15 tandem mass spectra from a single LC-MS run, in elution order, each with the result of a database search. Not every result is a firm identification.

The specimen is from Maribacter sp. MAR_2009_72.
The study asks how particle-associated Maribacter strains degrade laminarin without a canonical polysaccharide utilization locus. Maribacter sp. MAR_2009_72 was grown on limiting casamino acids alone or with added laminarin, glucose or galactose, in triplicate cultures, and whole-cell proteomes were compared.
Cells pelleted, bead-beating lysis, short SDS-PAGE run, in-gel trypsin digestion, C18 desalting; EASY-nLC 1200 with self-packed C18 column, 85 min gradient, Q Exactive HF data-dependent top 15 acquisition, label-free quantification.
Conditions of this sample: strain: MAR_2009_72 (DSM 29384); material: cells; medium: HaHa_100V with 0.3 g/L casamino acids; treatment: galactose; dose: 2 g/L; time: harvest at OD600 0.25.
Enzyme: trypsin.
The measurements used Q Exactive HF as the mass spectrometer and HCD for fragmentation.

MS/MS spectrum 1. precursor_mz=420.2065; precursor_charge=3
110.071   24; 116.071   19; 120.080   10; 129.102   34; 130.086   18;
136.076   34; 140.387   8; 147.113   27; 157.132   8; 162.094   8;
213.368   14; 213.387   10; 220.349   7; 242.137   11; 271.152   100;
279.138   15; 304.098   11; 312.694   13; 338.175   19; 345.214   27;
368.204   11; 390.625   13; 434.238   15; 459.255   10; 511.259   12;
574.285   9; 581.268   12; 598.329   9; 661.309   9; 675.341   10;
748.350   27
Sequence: no reliable match

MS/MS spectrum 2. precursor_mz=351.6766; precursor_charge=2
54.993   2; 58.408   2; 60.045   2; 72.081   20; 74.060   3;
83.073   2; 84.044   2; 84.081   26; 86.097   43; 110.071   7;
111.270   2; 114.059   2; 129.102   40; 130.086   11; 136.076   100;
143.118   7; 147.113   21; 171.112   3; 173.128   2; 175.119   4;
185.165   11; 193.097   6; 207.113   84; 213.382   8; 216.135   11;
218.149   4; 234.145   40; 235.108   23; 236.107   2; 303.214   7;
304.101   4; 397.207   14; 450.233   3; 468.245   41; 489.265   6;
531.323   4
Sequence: no peptide assigned

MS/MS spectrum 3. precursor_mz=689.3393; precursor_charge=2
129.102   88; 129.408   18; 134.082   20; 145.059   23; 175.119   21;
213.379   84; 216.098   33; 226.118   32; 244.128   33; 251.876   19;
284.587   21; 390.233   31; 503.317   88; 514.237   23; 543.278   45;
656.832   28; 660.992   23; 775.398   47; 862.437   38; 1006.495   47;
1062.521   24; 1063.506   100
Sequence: VGSAGGSSSANTNIR 90%
Peaks accounted for: 129.10 = a2, 145.06 = int. GS, 175.12 = y1, 216.10 = int. NT, 226.12 = b3-H2O, 244.13 = b3, 775.40 = y7, 862.44 = y8, 1006.50 = y10, 1063.51 = y11

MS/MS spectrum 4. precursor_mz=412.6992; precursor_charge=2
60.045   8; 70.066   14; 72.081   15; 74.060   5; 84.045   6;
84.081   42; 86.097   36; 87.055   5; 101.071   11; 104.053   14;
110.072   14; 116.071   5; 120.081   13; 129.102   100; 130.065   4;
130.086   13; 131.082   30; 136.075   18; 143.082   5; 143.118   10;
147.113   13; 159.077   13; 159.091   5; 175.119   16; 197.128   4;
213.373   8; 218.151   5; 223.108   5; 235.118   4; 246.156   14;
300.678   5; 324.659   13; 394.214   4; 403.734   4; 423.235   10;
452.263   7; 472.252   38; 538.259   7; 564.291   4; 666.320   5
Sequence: TGSFEGAR 35%
Peaks accounted for: 60.05 = imm. S, 74.06 = a1, 84.05 = imm. E-H2O, 120.08 = imm. F, 131.08 = a2, 159.08 = b2, 175.12 = y1, 246.16 = y2, 324.66 = y6-H2O++, 666.32 = y6

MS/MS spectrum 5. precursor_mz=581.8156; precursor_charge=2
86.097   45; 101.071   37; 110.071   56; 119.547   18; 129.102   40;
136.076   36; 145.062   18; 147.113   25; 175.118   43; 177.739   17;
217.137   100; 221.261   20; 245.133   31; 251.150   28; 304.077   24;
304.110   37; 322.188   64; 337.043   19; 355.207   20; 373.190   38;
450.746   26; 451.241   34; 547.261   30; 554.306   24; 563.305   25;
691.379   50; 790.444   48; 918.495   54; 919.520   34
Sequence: MIQVSETAKR 80%
Peaks accounted for: 86.10 = imm. L/I, 101.07 = imm. Q, 175.12 = y1, 217.14 = a2, 245.13 = b2, 373.19 = b3, 450.75 = y8-H2O++, 451.24 = y8-NH3++, 691.38 = y6, 790.44 = y7, 918.50 = y8

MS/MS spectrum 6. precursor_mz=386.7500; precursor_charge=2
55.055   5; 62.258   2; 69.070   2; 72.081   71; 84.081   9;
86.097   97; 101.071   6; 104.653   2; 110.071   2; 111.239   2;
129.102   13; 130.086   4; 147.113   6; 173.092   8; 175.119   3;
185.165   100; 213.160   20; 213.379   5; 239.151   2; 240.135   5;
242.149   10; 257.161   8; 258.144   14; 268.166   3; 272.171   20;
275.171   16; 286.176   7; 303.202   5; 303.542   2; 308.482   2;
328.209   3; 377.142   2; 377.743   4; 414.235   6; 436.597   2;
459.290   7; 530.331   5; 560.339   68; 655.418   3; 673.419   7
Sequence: VITALQK 90%
Peaks accounted for: 72.08 = imm. V, 84.08 = imm. K-NH3, 86.10 = imm. L/I, 101.07 = imm. Q, 129.10 = y1-H2O, 130.09 = y1-NH3, 147.11 = y1, 173.09 = int. TA, 185.17 = a2, 213.16 = b2, 242.15 = int. LQ, 257.16 = y2-H2O, 258.14 = y2-NH3, 268.17 = int. ITA-H2O, 275.17 = y2, 286.18 = int. ITA, 328.21 = y6-H2O++, 377.74 = p-H2O++, 414.24 = int. TALQ, 459.29 = y4, 560.34 = y5, 655.42 = y6-H2O, 673.42 = y6

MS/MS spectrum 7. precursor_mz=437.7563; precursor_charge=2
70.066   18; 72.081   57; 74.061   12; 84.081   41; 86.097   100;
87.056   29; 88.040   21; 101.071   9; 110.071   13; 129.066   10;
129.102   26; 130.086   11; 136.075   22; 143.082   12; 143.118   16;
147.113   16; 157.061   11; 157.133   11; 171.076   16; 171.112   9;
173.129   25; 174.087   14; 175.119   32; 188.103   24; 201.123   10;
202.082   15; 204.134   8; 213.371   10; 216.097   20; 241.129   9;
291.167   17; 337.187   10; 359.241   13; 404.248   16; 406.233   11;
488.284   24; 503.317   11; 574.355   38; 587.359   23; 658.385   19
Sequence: NSVAVLSGK 90%
Peaks accounted for: 72.08 = imm. V, 84.08 = imm. K-NH3, 86.10 = imm. L/I, 87.06 = a1, 129.10 = y1-H2O, 130.09 = y1-NH3, 143.12 = int. VA-CO, 147.11 = y1, 171.11 = int. VA, 173.13 = int. LS-CO, 174.09 = a2, 201.12 = int. LS, 202.08 = b2, 204.13 = y2, 291.17 = y3, 404.25 = y4, 503.32 = y5, 574.36 = y6

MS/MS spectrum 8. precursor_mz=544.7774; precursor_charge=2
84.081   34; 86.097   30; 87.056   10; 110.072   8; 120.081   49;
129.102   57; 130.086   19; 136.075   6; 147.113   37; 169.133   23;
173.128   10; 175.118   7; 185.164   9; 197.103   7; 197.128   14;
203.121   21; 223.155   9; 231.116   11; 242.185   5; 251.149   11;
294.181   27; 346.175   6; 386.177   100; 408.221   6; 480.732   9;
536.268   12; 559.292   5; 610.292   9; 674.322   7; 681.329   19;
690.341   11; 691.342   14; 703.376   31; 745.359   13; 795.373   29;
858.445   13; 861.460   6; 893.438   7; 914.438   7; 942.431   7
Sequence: unknown

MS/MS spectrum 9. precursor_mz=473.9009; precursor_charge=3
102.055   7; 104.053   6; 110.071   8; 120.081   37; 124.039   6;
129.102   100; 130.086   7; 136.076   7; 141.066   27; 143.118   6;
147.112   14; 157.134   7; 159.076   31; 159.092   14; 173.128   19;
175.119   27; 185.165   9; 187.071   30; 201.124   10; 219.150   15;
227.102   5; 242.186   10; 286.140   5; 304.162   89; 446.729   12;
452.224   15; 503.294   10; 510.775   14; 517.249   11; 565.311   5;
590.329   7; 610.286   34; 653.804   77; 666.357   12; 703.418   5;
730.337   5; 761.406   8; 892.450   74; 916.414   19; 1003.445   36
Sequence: ISWTREEVDER 90%
Peaks accounted for: 102.06 = imm. E, 159.09 = imm. W, 173.13 = a2, 175.12 = y1, 201.12 = b2, 304.16 = y2, 517.25 = y8++, 610.29 = y9++, 653.80 = y10++
Further peaks fit a co-eluting peptide: GEVLKPETINYR, 3+, precursor 473.59. Ions: 187.07 = b2, 286.14 = b3, 452.22 = y3, 565.31 = y4, 666.36 = y5, 892.45 = y7

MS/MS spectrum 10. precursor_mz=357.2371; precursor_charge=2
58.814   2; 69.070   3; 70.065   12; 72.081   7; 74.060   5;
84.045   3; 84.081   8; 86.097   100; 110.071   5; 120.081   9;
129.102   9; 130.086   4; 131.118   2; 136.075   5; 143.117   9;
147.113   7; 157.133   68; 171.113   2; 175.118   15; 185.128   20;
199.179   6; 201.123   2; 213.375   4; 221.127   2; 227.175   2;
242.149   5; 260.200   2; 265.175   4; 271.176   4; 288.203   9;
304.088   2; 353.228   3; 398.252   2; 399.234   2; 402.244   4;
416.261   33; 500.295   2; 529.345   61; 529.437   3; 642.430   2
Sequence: unidentified

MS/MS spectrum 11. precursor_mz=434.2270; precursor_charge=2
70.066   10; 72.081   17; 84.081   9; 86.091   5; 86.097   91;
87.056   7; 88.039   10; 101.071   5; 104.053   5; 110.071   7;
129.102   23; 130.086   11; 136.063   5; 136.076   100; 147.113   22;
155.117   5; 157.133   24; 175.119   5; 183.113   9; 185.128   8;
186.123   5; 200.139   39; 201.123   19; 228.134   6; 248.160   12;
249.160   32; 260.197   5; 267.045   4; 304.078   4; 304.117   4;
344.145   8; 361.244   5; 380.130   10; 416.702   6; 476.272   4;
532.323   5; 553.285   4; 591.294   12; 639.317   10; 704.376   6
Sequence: YIDDLTK 50%; YLDDLTK 50%
These differ only by I and L, which have the same mass.
Peaks accounted for, assuming the first: 84.08 = imm. K-NH3, 86.10 = imm. L/I, 88.04 = imm. D, 129.10 = y1-H2O, 130.09 = y1-NH3, 136.08 = imm. Y, 147.11 = y1, 248.16 = y2, 249.16 = a2, 344.15 = int. IDD, 361.24 = y3, 476.27 = y4, 591.29 = y5, 704.38 = y6

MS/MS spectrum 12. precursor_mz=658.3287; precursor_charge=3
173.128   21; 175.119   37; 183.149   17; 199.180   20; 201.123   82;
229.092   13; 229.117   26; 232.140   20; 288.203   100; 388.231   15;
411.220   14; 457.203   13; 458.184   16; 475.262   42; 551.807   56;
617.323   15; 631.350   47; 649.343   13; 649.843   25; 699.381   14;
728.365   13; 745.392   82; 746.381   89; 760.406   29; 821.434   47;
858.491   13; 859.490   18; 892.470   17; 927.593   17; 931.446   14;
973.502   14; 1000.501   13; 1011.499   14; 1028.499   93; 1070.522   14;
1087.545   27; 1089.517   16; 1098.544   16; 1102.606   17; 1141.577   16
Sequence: no confident match

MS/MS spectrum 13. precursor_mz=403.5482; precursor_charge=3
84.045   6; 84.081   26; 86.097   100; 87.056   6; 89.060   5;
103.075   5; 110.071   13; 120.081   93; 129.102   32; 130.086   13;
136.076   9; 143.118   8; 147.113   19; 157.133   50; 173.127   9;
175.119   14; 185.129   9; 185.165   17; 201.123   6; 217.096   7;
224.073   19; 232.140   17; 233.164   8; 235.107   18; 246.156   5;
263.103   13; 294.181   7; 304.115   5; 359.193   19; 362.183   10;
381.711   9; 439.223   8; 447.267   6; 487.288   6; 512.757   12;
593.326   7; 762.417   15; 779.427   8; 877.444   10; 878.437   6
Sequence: WKDDFEKLK 35%
Peaks accounted for: 84.05 = imm. E-H2O, 84.08 = imm. K-NH3, 86.10 = imm. L/I, 120.08 = imm. F, 129.10 = y1-H2O, 130.09 = y1-NH3, 147.11 = y1, 235.11 = int. DF-CO, 263.10 = int. DF, 381.71 = y6-NH3++, 439.22 = y7-NH3++, 762.42 = y6-NH3, 779.43 = y6, 877.44 = y7-NH3

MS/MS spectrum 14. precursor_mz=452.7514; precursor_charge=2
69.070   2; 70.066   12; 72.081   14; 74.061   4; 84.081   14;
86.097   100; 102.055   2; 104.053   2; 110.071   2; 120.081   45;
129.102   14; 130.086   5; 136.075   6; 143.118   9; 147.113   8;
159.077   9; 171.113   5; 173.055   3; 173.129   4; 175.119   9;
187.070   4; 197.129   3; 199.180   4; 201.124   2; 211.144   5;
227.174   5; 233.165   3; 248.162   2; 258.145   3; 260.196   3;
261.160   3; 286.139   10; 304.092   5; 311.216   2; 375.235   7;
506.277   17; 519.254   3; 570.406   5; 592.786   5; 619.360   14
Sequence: DGLLMSIR 80%
Peaks accounted for: 86.10 = imm. L/I, 104.05 = imm. M, 143.12 = int. GL-CO, 171.11 = int. GL, 173.06 = b2, 173.13 = int. SI-CO, 175.12 = y1, 199.18 = int. LL-CO, 201.12 = int. SI, 227.17 = int. LL, 258.15 = a3, 286.14 = b3, 375.24 = y3, 506.28 = y4, 619.36 = y5

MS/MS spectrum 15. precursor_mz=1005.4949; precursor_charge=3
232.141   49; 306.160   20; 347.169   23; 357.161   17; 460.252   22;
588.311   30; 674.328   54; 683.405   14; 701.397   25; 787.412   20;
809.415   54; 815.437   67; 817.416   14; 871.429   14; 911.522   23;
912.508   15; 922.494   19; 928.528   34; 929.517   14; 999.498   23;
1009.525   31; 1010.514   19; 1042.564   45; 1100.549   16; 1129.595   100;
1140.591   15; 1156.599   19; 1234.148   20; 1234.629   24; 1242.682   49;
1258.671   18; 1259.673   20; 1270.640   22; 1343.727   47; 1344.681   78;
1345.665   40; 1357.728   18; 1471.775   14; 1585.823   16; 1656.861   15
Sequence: GVEVDLNFNVVNTEDVNFSIGGNFSTVK 60%
Peaks accounted for: 809.42 = y8, 922.49 = y9, 999.50 = p-H2O+++, 1009.53 = y10, 1156.60 = y11, 1270.64 = y12